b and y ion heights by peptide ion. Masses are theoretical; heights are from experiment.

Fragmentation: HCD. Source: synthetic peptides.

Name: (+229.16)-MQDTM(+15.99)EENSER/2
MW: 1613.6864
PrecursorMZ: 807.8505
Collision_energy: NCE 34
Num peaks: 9
175.119 45 y1
361.211 36 b1
489.269 18 b2
505.237 27 y4
604.296 100 b3
634.279 27 y5
705.344 18 b4
981.422 9 b6
1011.405 27 y8

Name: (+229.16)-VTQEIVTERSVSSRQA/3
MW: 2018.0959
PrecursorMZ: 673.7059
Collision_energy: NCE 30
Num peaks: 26
218.114 13 y2
329.239 47 b1
374.215 3 y3
430.286 11 b2
445.744 79 y8++
461.247 8 y4
510.265 5 y9++
548.279 21 y5
558.345 16 b3
560.789 5 y10++
610.323 5 y11++
643.369 34 b9++
647.347 16 y6
666.865 79 y12++
686.885 11 b10++
687.387 100 b4
731.386 8 y13++
734.379 32 y7
736.420 16 b11++
779.936 13 b12++
795.416 5 y14++
800.472 34 b5
823.452 11 b13++
845.940 47 y15++
899.540 16 b6
1129.630 8 b8

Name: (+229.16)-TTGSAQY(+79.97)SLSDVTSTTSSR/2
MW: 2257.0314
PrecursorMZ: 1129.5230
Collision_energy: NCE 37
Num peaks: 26
175.119 30 y1
262.151 12 y2
331.218 41 b1
349.183 12 y3
432.266 32 b2
450.231 19 y4
489.287 25 b3
551.278 17 y5
576.319 41 b4
638.310 21 y6
647.356 33 b5
739.358 30 y7
775.415 41 b6
838.427 100 y8
953.453 18 y9
1018.444 15 b7
1040.485 24 y10
1105.476 13 b8
1153.570 14 y11
1218.561 10 b9
1240.602 20 y12
1420.620 21 b11
1483.631 5 y13
1519.688 8 b12
1808.815 4 b15
1826.780 5 y17

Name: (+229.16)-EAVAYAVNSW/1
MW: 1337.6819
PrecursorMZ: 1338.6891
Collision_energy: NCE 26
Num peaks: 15
359.213 9 b1
406.172 2 y3
430.250 13 b2
505.241 1 y4
529.318 39 b3
600.355 52 b4
739.341 2 y6
763.419 71 b5
810.378 1 y7
834.456 98 b6
909.446 1 y8
933.524 100 b7
980.484 1 y9
1047.567 50 b8
1134.599 45 b9

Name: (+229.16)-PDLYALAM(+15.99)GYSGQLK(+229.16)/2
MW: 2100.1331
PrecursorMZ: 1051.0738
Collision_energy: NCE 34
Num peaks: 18
376.276 59 y1
442.250 100 b2
489.360 22 y2
555.334 37 b3
617.418 5 y3
674.440 17 y4
718.397 39 b4
761.472 22 y5
789.434 46 b5
902.518 39 b6
924.535 7 y6
973.556 27 b7
981.557 22 y7
1120.591 2 b8
1128.592 2 y8
1199.629 5 y9
1312.713 2 y10
1383.750 2 y11

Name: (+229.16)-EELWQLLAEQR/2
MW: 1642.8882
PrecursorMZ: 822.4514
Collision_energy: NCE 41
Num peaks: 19
175.119 53 y1
303.178 78 y2
359.213 50 b1
432.220 8 y3
488.255 100 b2
503.257 15 y4
601.339 97 b3
616.341 14 y5
729.425 14 y6
787.419 51 b4
857.484 15 y7
915.477 76 b5
1028.561 29 b6
1043.563 21 y8
1141.646 9 b7
1156.647 16 y9
1212.683 4 b8
1285.690 13 y10
1341.725 2 b9

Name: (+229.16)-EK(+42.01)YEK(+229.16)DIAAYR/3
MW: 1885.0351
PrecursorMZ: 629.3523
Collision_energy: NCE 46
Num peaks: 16
175.119 100 y1
265.163 3 b2++
338.182 15 y2
359.213 41 b1
409.219 11 y3
480.257 18 y4
529.318 50 b2
533.316 5 y7++
589.845 9 b5++
593.341 85 y5
647.358 83 b6++
692.382 18 b3
703.900 8 b7++
708.367 10 y6
739.419 6 b8++
821.424 15 b4

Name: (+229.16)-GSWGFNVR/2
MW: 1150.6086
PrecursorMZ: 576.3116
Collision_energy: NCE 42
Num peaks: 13
175.119 95 y1
274.187 17 y2
287.192 18 b1
374.224 30 b2
388.230 6 y3
535.299 4 y4
560.303 21 b3
592.320 11 y5
617.324 100 b4
764.393 32 b5
778.399 8 y6
865.432 6 y7
878.436 33 b6

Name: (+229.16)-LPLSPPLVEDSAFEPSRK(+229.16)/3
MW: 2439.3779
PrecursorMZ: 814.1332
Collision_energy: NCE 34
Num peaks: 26
343.254 100 b1
358.734 16 y4++
376.276 9 y1
553.391 12 b3
575.825 41 y8++
633.338 9 y9++
640.423 31 b4
697.859 3 y10++
716.462 19 y4
747.393 3 y11++
845.504 6 y5
852.462 19 y13++
900.988 84 y14++
944.504 28 y15++
947.613 6 b7
1001.046 3 y16++
1046.681 3 b8
1049.573 62 y17++
1063.610 3 y7
1150.642 9 y8
1265.669 6 y9
1290.751 3 b10
1394.711 6 y10
1493.780 6 y11
1703.917 6 y13
1800.969 3 y14

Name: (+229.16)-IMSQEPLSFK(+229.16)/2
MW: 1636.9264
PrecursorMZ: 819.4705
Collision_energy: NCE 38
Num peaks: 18
343.254 80 b1
376.276 54 y1
474.295 46 b2
523.344 33 y2
561.327 30 b3
610.376 44 y3
689.385 36 b4
723.460 8 y4
818.428 67 b5
820.513 100 y5
915.481 10 b6
949.556 14 y6
1028.565 10 b7
1077.614 5 y7
1115.597 6 b8
1164.646 14 y8
1262.665 3 b9
1295.687 16 y9

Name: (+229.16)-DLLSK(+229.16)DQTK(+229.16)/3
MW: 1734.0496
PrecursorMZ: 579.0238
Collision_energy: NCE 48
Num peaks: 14
345.197 100 b1
376.276 33 y1
458.281 50 b2
477.323 20 y2
508.331 2 b5++
565.845 17 b6++
571.365 29 b3
582.853 5 y6++
605.382 26 y3
629.874 2 b7++
639.395 5 y7++
658.397 13 b4
695.937 3 y8++
720.409 13 y4